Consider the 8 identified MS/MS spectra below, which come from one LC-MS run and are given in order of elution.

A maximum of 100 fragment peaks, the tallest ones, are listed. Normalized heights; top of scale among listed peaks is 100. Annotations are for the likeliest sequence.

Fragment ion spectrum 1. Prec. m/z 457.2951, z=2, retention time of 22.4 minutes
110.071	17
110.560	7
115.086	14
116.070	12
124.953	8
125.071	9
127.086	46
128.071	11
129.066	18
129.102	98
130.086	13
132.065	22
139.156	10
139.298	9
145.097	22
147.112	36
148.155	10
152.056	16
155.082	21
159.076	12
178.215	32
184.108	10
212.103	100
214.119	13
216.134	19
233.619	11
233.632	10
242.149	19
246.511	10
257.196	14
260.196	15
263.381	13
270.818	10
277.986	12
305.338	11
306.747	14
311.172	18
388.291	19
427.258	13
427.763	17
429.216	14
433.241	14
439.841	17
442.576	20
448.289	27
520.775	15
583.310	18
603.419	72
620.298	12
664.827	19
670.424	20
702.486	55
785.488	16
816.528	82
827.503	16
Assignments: 147.112 [y1], 260.196 [y2], 388.291 [y3], 603.419 [y5], 702.486 [y6], 816.528 [y7], 212.103 [b2], 311.172 [b3], 129.102 [y1-H2O], 130.086 [y1-NH3], 184.108 [a2], 448.289 [p-H2O++]
Peptide call: PNVSKKLK
Confidence: very strong, 99%
Lower-ranked matches: none found
PTMs: none | Intensity explained: 45% | Backbone bonds with an ion: 6 of 7 | From protein: FERM domain-containing protein 4A (FRMD4A, Q9P2Q2) | Observed mass: 912.576 Da

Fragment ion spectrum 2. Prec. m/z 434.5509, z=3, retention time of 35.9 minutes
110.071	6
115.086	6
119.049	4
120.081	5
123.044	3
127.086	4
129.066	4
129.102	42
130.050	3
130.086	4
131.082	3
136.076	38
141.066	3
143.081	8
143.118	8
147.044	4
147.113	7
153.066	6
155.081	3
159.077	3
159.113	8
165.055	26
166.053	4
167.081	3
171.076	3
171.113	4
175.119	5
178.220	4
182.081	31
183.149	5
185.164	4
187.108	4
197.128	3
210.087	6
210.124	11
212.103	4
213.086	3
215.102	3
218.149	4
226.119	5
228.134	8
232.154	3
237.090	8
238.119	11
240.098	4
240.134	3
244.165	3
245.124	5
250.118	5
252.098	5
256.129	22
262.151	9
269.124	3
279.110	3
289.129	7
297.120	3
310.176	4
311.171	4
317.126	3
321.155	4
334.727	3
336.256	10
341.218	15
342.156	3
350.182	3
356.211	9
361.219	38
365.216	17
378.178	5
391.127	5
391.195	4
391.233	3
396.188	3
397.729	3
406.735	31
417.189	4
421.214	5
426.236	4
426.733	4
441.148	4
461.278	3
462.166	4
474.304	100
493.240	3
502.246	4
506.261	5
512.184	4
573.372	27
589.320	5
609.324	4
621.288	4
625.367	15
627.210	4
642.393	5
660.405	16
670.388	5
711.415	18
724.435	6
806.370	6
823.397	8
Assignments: 182.081 [y1], 391.233 [b3], 506.261 [b4], 621.288 [b5], 806.370 [b7], 245.124 [b4-NH3++], 502.246 [b9-H2O++], 136.076 [imm. Y]
Peptide call: KVYDDGQKSVY
Confidence: strong, 90%
Lower-ranked matches: none found
PTMs: none | Intensity explained: 11% | Backbone bonds with an ion: 5 of 10 | From protein: Palmdelphin (PALMD, Q9NP74) | Observed mass: 1300.631 Da

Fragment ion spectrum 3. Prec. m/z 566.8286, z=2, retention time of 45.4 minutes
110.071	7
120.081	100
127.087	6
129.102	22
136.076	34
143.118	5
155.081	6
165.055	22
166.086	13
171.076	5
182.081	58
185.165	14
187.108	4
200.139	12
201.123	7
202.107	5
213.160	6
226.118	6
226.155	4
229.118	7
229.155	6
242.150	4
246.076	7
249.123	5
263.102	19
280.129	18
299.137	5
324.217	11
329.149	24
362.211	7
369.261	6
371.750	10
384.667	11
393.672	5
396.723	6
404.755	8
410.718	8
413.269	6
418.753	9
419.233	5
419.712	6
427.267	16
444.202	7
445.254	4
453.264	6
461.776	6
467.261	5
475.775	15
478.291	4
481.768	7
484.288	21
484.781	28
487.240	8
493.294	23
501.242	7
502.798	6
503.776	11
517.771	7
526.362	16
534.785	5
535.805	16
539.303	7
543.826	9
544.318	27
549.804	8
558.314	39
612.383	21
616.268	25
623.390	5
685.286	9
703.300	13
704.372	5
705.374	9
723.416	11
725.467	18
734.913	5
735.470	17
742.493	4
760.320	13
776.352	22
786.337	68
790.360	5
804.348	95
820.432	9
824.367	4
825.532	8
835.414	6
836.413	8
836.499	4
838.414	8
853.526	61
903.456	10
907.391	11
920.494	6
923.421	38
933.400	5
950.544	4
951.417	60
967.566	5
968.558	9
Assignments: 166.086 [y1], 280.129 [y2], 920.494 [y7], 213.160 [b2], 369.261 [b3], 612.383 [b5], 725.467 [b6], 853.526 [b7], 427.267 [b7++], 967.566 [b8], 484.288 [b8++], 263.102 [y2-NH3], 836.499 [b7-NH3], 418.753 [b7-NH3++], 950.544 [b8-NH3], 475.775 [b8-NH3++], 185.165 [a2], 825.532 [a7], 558.314 [p-NH3++], 120.081 [imm. F]
Peptide call: LVRKDLQNF
Confidence: very strong, 99%
Lower-ranked matches: none found
PTMs: none | Intensity explained: 28% | Backbone bonds with an ion: 6 of 8 | From protein: Protein S100-A9 (S100A9, P06702) | Observed mass: 1131.643 Da
Probable co-eluting peptide: RQSEDSTFY/2 at m/z 566.75, with 182.081 [y1], 329.149 [y2], 501.242 [b4], 616.268 [b5], 703.300 [b6], 804.348 [b7], 951.417 [b8]

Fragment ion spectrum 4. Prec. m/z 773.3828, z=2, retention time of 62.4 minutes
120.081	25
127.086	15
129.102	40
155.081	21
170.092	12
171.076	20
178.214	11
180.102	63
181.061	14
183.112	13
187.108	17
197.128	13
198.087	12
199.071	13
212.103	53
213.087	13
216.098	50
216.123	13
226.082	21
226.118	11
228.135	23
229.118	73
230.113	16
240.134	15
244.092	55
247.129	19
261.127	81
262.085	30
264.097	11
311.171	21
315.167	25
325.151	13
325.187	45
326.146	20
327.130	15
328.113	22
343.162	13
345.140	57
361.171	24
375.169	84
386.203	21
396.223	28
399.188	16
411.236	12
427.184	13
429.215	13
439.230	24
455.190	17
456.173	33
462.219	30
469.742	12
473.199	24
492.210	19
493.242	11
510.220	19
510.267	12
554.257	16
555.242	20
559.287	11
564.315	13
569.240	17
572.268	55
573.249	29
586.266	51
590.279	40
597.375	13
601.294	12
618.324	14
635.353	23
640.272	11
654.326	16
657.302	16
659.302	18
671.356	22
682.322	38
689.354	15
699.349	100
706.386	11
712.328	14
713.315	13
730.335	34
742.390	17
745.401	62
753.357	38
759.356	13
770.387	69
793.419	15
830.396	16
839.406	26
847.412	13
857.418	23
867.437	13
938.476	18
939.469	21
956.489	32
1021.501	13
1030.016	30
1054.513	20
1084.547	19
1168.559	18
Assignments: 247.129 [y2], 361.171 [y3], 462.219 [y4], 590.279 [y5], 847.412 [y8], 261.127 [b2], 375.169 [b3], 586.266 [b5], 699.349 [b6], 770.387 [b7], 857.418 [b8], 956.489 [b9], 1084.547 [b10], 229.118 [y2-H2O], 343.162 [y3-H2O], 572.268 [y5-H2O], 573.249 [y5-NH3], 759.356 [y7-NH3], 830.396 [y8-NH3], 197.128 [b2-CH4SO], 311.171 [b3-CH4SO], 569.240 [b5-NH3], 635.353 [b6-CH4SO], 682.322 [b6-NH3], 706.386 [b7-CH4SO], 753.357 [b7-NH3], 793.419 [b8-CH4SO], 839.406 [b8-H2O], 938.476 [b9-H2O], 1168.559 [b11-NH3], 671.356 [a6], 742.390 [a7], 315.167 [internal SVQ], 325.187 [internal PNI], 326.146 [internal NPN], 327.130 [internal TNE-H2O], 345.140 [internal TNE], 386.203 [internal NIAS], 396.223 [internal PNIA], 439.230 [internal NPNI], 473.199 [internal QTNE]
Peptide call: LM[+15.9949]NPNIASVQTNEV
Confidence: very strong, 99%
Lower-ranked matches: none found
PTMs: oxidation on M2 | Intensity explained: 53% | Backbone bonds with an ion: 10 of 13 | From protein: Carbamoyl-phosphate synthase [ammonia], mitochondrial (CPS1, P31327) | Observed mass: 1544.751 Da

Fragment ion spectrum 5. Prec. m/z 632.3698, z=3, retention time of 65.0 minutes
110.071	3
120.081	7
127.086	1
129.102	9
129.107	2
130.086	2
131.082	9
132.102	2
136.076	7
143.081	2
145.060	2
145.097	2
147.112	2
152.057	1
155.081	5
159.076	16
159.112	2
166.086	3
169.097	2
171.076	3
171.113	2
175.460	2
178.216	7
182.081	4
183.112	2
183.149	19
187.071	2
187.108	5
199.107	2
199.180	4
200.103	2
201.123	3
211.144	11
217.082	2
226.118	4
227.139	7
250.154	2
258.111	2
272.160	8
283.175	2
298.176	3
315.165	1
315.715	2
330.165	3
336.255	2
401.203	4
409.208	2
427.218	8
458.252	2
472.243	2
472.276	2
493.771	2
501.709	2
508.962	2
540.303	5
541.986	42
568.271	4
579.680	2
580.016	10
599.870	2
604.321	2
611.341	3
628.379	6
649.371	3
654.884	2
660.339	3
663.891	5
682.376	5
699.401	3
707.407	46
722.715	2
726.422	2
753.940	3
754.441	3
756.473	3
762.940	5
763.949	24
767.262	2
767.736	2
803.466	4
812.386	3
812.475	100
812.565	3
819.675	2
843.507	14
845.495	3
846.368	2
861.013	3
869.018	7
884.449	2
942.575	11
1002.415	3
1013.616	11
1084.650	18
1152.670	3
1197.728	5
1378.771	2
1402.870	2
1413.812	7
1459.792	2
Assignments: 472.276 [y4], 628.379 [y5], 756.473 [y6], 843.507 [y7], 942.575 [y8], 1013.616 [y9], 1084.650 [y10], 1197.728 [y11], 663.891 [y12++], 1413.812 [y13], 707.407 [y13++], 763.949 [y14++], 812.475 [y15++], 541.986 [y15+++], 869.018 [y16++], 579.680 [y16+++], 159.076 [b2], 272.160 [b3], 654.884 [y12-H2O++], 803.466 [y15-H2O++], 131.082 [a2], 143.081 [internal AA], 159.112 [internal VS-CO], 169.097 [internal VS-H2O], 171.113 [internal AV], 183.112 [internal IS-H2O], 183.149 [internal LP-CO], 187.108 [internal VS], 201.123 [internal IS], 211.144 [internal LP], 217.082 [internal SE], 298.176 [internal PIS], 330.165 [internal ISE], 401.203 [internal SEIA], 427.218 [internal PISE], 540.303 [internal PISEI], 611.341 [internal PISEIA]
Peptide call: SALPISEIAAVSKRPEKV
Confidence: very strong, 99%
Lower-ranked matches: none found
PTMs: none | Intensity explained: 69% | Backbone bonds with an ion: 13 of 17 | From protein: Trifunctional enzyme subunit alpha, mitochondrial (HADHA, P40939) | Observed mass: 1894.088 Da

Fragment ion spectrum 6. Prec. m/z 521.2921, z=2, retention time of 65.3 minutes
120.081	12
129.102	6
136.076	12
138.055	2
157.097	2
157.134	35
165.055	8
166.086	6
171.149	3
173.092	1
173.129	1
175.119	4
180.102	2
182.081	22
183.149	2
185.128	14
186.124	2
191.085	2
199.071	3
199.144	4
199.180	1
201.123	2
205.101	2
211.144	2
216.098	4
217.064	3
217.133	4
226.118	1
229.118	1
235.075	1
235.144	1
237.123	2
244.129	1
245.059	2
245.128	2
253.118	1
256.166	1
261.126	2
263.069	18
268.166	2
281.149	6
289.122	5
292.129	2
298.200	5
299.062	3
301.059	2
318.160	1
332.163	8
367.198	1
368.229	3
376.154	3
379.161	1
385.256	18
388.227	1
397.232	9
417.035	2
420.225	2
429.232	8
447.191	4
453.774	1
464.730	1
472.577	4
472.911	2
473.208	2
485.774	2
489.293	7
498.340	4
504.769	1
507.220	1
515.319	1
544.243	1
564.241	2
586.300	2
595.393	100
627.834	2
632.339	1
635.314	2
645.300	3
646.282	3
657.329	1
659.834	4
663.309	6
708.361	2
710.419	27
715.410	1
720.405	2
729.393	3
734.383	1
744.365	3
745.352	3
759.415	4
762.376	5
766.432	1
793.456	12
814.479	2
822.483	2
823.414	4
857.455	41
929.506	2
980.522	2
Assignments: 175.119 [y1], 385.256 [y3], 498.340 [y4], 595.393 [y5], 298.200 [y5++], 710.419 [y6], 857.455 [y7], 429.232 [y7++], 485.774 [y8++], 185.128 [b2], 332.163 [b3], 447.191 [b4], 544.243 [b5], 657.329 [b6], 368.229 [y3-NH3], 793.456 [y7-CH4SO], 397.232 [y7-CH4SO++], 420.225 [y7-H2O++], 453.774 [y8-CH4SO++], 268.166 [b3-CH4SO], 157.134 [a2], 489.293 [p-CH4SO++], 183.149 [internal PL-CO], 211.144 [internal PL], 235.075 [internal M[+15.9949]D-CO], 261.126 [internal IM[+15.9949]], 263.069 [internal M[+15.9949]D], 376.154 [internal IM[+15.9949]D], 473.208 [internal IM[+15.9949]DP]
Peptide call: AIM[+15.9949]DPLPLR
Confidence: very strong, 99%
Lower-ranked matches: none found
PTMs: oxidation on M3 | Intensity explained: 61% | Backbone bonds with an ion: 7 of 8 | From protein: Aryl hydrocarbon receptor (AHR, P35869) | Observed mass: 1040.570 Da
Probable co-eluting peptide: SQYQGVVVY/2 at m/z 521.76, with 182.081 [y1], 216.098 [b2], 281.149 [y2], 379.161 [b3], 507.220 [b4], 564.241 [b5], 663.309 [b6], 762.376 [b7]

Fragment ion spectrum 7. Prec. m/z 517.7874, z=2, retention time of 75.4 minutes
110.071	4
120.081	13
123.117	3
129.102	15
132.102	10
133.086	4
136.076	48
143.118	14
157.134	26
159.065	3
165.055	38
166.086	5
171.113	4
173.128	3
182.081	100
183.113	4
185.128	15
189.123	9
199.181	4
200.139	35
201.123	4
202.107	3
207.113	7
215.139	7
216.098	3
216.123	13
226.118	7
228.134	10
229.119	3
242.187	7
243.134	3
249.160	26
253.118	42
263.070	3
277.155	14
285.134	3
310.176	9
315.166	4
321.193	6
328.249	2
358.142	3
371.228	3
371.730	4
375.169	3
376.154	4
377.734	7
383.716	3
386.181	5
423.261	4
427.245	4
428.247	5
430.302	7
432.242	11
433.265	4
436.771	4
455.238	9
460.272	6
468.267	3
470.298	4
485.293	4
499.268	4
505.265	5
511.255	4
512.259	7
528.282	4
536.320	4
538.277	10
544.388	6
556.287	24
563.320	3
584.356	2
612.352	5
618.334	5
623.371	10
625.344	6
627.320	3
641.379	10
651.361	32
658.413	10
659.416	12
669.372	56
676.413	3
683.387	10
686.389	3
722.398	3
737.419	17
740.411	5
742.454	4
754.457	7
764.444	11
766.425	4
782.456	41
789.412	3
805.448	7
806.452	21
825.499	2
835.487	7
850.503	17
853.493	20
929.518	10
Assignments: 182.081 [y1], 253.118 [y2], 171.113 [b2], 455.238 [b4], 556.287 [b5], 669.372 [b6], 782.456 [b7], 853.493 [b8], 427.245 [b8++], 538.277 [b5-H2O], 651.361 [b6-H2O], 764.444 [b7-H2O], 835.487 [b8-H2O], 143.118 [a2], 641.379 [a6], 754.457 [a7], 825.499 [a8], 157.134 [internal IA-CO], 185.128 [internal IA], 215.139 [internal TL], 285.134 [internal FH], 386.181 [internal FHT], 499.268 [internal FHTL], 110.071 [imm. H], 120.081 [imm. F], 136.076 [imm. Y]
Peptide call: AVFHTLIAY
Confidence: very strong, 99%
Lower-ranked matches: none found
PTMs: none | Intensity explained: 50% | Backbone bonds with an ion: 6 of 8 | From protein: Mineralization regulator ANKH (ANKH, Q9HCJ1) | Observed mass: 1033.560 Da

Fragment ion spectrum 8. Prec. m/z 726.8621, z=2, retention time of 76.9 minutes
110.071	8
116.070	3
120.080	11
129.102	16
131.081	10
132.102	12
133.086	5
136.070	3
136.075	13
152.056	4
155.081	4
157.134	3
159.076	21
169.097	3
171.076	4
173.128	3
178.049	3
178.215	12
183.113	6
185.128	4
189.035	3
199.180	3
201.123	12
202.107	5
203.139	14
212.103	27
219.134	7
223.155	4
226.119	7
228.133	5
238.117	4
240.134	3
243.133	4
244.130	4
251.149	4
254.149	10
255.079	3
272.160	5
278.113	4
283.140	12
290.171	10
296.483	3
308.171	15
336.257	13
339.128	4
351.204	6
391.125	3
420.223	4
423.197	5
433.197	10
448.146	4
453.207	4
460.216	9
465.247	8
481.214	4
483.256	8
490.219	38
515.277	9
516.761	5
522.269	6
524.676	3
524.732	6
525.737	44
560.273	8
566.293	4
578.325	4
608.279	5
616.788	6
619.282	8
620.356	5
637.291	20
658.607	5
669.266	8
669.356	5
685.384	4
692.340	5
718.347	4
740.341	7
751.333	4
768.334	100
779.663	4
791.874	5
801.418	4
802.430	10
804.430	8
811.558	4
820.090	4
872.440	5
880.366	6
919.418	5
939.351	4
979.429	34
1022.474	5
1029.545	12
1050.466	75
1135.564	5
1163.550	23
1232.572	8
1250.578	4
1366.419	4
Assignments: 132.102 [y1], 203.139 [y2], 290.171 [y3], 685.384 [y7], 308.171 [b3], 522.269 [b5], 637.291 [b6], 768.334 [b7], 433.197 [b8++], 979.429 [b9], 490.219 [b9++], 1050.466 [b10], 525.737 [b10++], 1163.550 [b11], 1250.578 [b12], 185.128 [y2-H2O], 272.160 [y3-H2O], 619.282 [b6-H2O], 481.214 [b9-H2O++], 1232.572 [b12-H2O], 616.788 [b12-H2O++], 740.341 [a7], 1022.474 [a10], 718.347 [p-NH3++], 131.081 [internal SA-CO], 159.076 [internal SA], 173.128 [internal LS-CO], 183.113 [internal LS-H2O], 201.123 [internal LS], 212.103 [internal PN], 283.140 [internal PNA], 423.197 [internal AHVD], 483.256 [internal PNALS], 110.071 [imm. H]
Peptide call: VAHVDDMPNALSAL
Confidence: very strong, 99%
Lower-ranked matches: none found
PTMs: none | Intensity explained: 61% | Backbone bonds with an ion: 10 of 13 | From protein: Hemoglobin subunit alpha (HBA1, P69905) | Observed mass: 1451.710 Da

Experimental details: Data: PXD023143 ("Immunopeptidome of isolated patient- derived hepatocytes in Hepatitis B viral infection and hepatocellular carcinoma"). Taxonomy: Homo sapiens. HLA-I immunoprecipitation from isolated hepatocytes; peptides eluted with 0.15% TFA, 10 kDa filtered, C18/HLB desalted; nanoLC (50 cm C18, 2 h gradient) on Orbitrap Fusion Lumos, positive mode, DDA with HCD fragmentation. The sample: extract: HLA-I bound peptides (immunoprecipitation). The experiment did not involve protease digestion of the sample. Spectra were recorded on Orbitrap Fusion Lumos using HCD fragmentation.